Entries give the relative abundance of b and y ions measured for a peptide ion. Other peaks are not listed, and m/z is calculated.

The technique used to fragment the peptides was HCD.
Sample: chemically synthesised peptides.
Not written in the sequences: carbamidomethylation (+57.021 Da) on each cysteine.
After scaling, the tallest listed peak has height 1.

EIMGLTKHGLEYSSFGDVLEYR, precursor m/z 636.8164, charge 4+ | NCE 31
580.309 1.000 [y4]; 467.225 0.580 [y3]; 338.182 0.430 [y2]
933.441 0.350 [b17 2+]; 243.134 0.270 [b2]; 851.426 0.270 [y7]
679.377 0.210 [y5]; 175.119 0.140 [y1]; 794.404 0.120 [y6]
290.658 0.100 [y4 2+]; 773.882 0.080 [b14 2+]; 605.318 0.070 [b11 2+]
431.196 0.050 [b4]; 544.280 0.050 [b5]; 686.850 0.050 [b12 2+]
730.366 0.050 [b13 2+]; 340.192 0.040 [y5 2+]; 484.255 0.040 [b9 2+]
875.927 0.030 [b16 2+]; 967.503 0.030 [b9]; 1209.630 0.030 [b11]
374.174 0.020 [b3]; 645.328 0.020 [b6]; 910.482 0.020 [b8]
982.975 0.020 [b18 2+]; 998.494 0.020 [y8]; 1080.587 0.020 [b10]
540.797 0.010 [b10 2+]; 591.281 0.010 [y15 3+]; 950.465 0.010 [y16 2+]

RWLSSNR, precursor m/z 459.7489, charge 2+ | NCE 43
175.119 1.000 [y1]; 576.310 0.260 [y5]; 762.389 0.240 [y6]
630.336 0.130 [b5]; 456.272 0.120 [b3]; 463.226 0.120 [y4]
744.379 0.120 [b6]; 543.304 0.070 [b4]; 343.188 0.050 [b2]
376.194 0.050 [y3]

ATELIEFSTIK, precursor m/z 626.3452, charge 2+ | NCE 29
837.472 1.000 [y7]; 724.388 0.810 [y6]; 950.556 0.470 [y8]
1079.598 0.390 [y9]; 302.135 0.370 [b3]; 173.092 0.310 [b2]
595.345 0.300 [y5]; 415.219 0.230 [b4]; 448.277 0.160 [y4]
147.113 0.120 [y1]; 260.197 0.040 [y2]

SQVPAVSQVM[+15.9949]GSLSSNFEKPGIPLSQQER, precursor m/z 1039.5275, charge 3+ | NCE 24
216.098 1.000 [b2]; 315.166 0.383 [b3]; 1401.708 0.255 [y26 2+]
582.325 0.170 [b6]; 857.448 0.170 [y7]; 1124.606 0.170 [y10]
1268.129 0.128 [y23 2+]; 483.256 0.106 [b5]; 1111.050 0.085 [y20 2+]
1160.584 0.064 [y21 2+]; 175.119 0.043 [y1]; 1037.532 0.043 [y19 2+]
1224.613 0.043 [y22 2+]; 1317.663 0.043 [y24 2+]; 562.807 0.021 [y10 2+]
626.854 0.021 [y11 2+]; 669.357 0.021 [b7]; 908.963 0.021 [y16 2+]
965.505 0.021 [y17 2+]

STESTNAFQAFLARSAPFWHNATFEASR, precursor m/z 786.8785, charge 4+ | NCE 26
943.128 1.000 [y25 3+]; 818.742 0.837 [y21 3+]; 880.435 0.673 [y23 3+]
986.142 0.582 [y26 3+]; 189.087 0.561 [b2]; 914.117 0.541 [y24 3+]
842.421 0.479 [y22 3+]; 769.719 0.275 [y20 3+]; 895.427 0.265 [y8]
731.847 0.255 [y12 2+]; 318.130 0.184 [b3]; 516.747 0.184 [y9 2+]
727.033 0.184 [y19 3+]; 781.384 0.173 [y7]; 938.109 0.153 [b25 3+]
1090.045 0.153 [y19 2+]; 405.162 0.122 [b4]; 710.347 0.122 [y6]
1032.486 0.112 [y9]; 1054.527 0.112 [y18 2+]; 609.786 0.092 [y10 2+]
1154.074 0.092 [y20 2+]; 703.354 0.082 [y18 3+]; 924.450 0.082 [y16 2+]
1227.609 0.071 [y21 2+]; 333.188 0.051 [y3]; 691.289 0.051 [b7]
767.365 0.051 [y13 2+]; 888.932 0.051 [y15 2+]; 175.119 0.041 [y1]
609.299 0.041 [y5]; 654.331 0.041 [y17 3+]; 1263.127 0.041 [y22 2+]
462.231 0.031 [y4]; 506.209 0.031 [b5]; 810.881 0.031 [y14 2+]
846.072 0.031 [b23 3+]; 262.151 0.020 [y2]; 616.636 0.020 [y16 3+]
620.252 0.020 [b6]; 762.876 0.020 [b14 2+]; 895.094 0.020 [b24 3+]
1218.565 0.020 [y10]; 1462.686 0.020 [y12]

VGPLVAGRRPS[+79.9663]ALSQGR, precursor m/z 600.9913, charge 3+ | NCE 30
668.336 1.000 [y12 2+]; 717.870 0.658 [y13 2+]; 851.449 0.500 [y16 2+]
453.785 0.369 [b9 2+]; 631.352 0.369 [y6]; 822.938 0.342 [y15 2+]
774.412 0.290 [y14 2+]; 367.234 0.263 [b4]; 632.817 0.263 [y11 2+]
254.150 0.184 [b3]; 447.231 0.184 [y4]; 466.302 0.158 [b5]
560.315 0.158 [y5]; 175.119 0.132 [y1]; 677.871 0.132 [b13 2+]
157.097 0.105 [b2]; 895.403 0.105 [y8]

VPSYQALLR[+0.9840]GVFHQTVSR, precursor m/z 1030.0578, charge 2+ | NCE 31
1030.543 1.000 [y9]; 872.488 0.130 [b8]; 874.453 0.120 [y7]
1187.628 0.120 [y10]; 1300.712 0.110 [y11]; 590.326 0.090 [y5]
759.404 0.090 [b7]; 980.524 0.080 [y17 2+]; 575.282 0.040 [b5]
646.320 0.040 [b6]; 727.385 0.040 [y6]; 1413.796 0.040 [y12]
1484.833 0.040 [y13]; 262.151 0.030 [y2]; 175.119 0.020 [y1]

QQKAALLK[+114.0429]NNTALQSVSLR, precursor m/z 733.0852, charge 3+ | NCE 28
689.394 1.000 [y6]; 873.515 0.850 [y8]; 802.478 0.820 [y7]
974.563 0.490 [y9]; 561.336 0.470 [y5]; 1202.649 0.340 [y11]
1088.606 0.290 [y10]; 375.235 0.240 [y3]; 971.066 0.240 [y17 2+]
722.897 0.180 [y12 2+]; 753.462 0.150 [b7]; 779.439 0.120 [y13 2+]
175.119 0.100 [y1]; 257.124 0.100 [b2]; 474.303 0.100 [y4]
640.378 0.090 [b6]; 907.018 0.080 [y16 2+]; 527.294 0.050 [b5]
698.389 0.050 [b12 2+]; 835.981 0.050 [y14 2+]; 456.257 0.040 [b4]
871.500 0.040 [y15 2+]; 288.203 0.030 [y2]; 401.743 0.030 [y7 2+]
612.346 0.030 [b10 2+]; 662.870 0.030 [b11 2+]; 345.201 0.020 [y6 2+]
385.219 0.020 [b3]; 487.785 0.020 [y9 2+]; 754.931 0.020 [b13 2+]
818.960 0.020 [b14 2+]; 1444.787 0.020 [y12]

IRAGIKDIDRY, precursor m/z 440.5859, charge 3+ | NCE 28
681.320 1.000 [y5]; 511.335 0.850 [b5]; 377.732 0.410 [b7 2+]
566.293 0.410 [y4]; 453.209 0.340 [y3]; 398.251 0.210 [b4]
405.211 0.180 [y6 2+]; 338.182 0.120 [y2]; 639.430 0.120 [b6]
809.415 0.080 [y6]; 434.274 0.060 [b8 2+]; 754.457 0.060 [b7]
320.219 0.040 [b6 2+]; 491.788 0.040 [b9 2+]; 525.783 0.040 [y9 2+]
270.192 0.030 [b2]; 182.081 0.020 [y1]; 603.833 0.020 [y10 2+]
283.650 0.010 [y4 2+]

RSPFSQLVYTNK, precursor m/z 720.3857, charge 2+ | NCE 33
915.505 1.000 [b8]; 816.436 0.611 [b7]; 703.352 0.528 [b6]
1078.568 0.500 [b9]; 261.156 0.472 [y2]; 525.267 0.472 [y4]
362.203 0.417 [y3]; 1179.616 0.278 [b10]; 147.113 0.250 [y1]
408.722 0.250 [b7 2+]; 1293.659 0.167 [b11]; 458.256 0.139 [b8 2+]
624.335 0.111 [y5]; 352.180 0.083 [b6 2+]; 488.262 0.083 [b4]
575.294 0.056 [b5]; 590.311 0.056 [b10 2+]; 1196.631 0.056 [y10]
737.419 0.028 [y6]

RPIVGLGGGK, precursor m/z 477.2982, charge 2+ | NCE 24
807.484 1.000 [b9]; 797.488 0.850 [y9]; 318.177 0.650 [y4]
147.113 0.600 [y1]; 636.419 0.540 [b6]; 750.462 0.530 [b8]
204.134 0.450 [y2]; 693.441 0.430 [b7]; 466.314 0.330 [b4]
488.283 0.330 [y6]; 261.156 0.320 [y3]; 587.351 0.230 [y7]
523.335 0.130 [b5]; 367.245 0.120 [b3]; 347.224 0.100 [b7 2+]
431.261 0.100 [y5]; 399.248 0.090 [y9 2+]; 700.435 0.090 [y8]
254.161 0.080 [b2]; 375.735 0.070 [b8 2+]